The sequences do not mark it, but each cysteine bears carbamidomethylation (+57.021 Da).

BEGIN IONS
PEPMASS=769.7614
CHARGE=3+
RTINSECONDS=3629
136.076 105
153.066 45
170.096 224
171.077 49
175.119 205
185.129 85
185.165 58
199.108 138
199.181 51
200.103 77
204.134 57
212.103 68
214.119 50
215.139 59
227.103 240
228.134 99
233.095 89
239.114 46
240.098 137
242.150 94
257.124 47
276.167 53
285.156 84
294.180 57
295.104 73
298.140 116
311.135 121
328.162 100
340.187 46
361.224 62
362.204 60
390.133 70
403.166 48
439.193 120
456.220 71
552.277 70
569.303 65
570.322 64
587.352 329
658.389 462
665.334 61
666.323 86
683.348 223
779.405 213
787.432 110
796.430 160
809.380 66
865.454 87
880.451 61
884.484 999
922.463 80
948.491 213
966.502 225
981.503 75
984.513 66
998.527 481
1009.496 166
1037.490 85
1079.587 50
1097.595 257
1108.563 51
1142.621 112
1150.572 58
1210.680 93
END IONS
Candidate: QQAQLNLSTLLVNPEAPTLTR
Est. probability: 0.99
Molecular formula: C100H171N29O33
Precursor mass error: +1.3 ppm
Matched intensity: 74%
Protein match: Fatty acid synthase (FASN, F7DDN1)
Residues: 2296-2316
Precursor neutral mass: 2306.262 Da
Peak identities: 884.484 (y8) | 998.527 (y9) | 658.389 (y6) | 587.352 (y5) | 1097.595 (b10) | 227.103 (PE internal) | 966.502 (b9-18) | 683.348 (b6) | 779.405 (b7-17) | 175.119 (y1) | 796.430 (b7) | 199.108 (PT internal) | 240.098 (b2-17) | 311.135 (b3-17) | 439.193 (b4-17) | 298.140 (PEA internal) | 787.432 (y7) | 328.162 (b3) | 228.134 (LN internal) | 242.150 (QL internal) | 1210.680 (b11) | 865.454 (b8-18) | 666.323 (b6-17) | 200.103 (QA internal) | 981.503 (y9-17) | 456.220 (b4) | 552.277 (b5-17) | 212.103 (NP internal) | 984.513 (b9) | 569.303 (b5) | 570.322 (y5-17) | 665.334 (b6-18) | 215.139 (TL internal) | 294.180 (y5^2) | 276.167 (y2) | 1079.587 (b10-18) | 214.119 (VN internal) | 257.124 (b2) | 239.114 (b2-18)

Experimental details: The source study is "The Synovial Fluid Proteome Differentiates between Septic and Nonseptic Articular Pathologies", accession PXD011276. Sample source (organism): Equus caballus. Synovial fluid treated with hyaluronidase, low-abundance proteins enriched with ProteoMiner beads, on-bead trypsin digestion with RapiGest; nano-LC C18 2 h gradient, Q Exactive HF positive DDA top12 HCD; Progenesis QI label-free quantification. The sample: material: synovial fluid; health: healthy; collection: post mortem, abattoir; extract: ProteoMiner low-abundance protein enrichment, on-bead tryptic digest. enzyme=trypsin.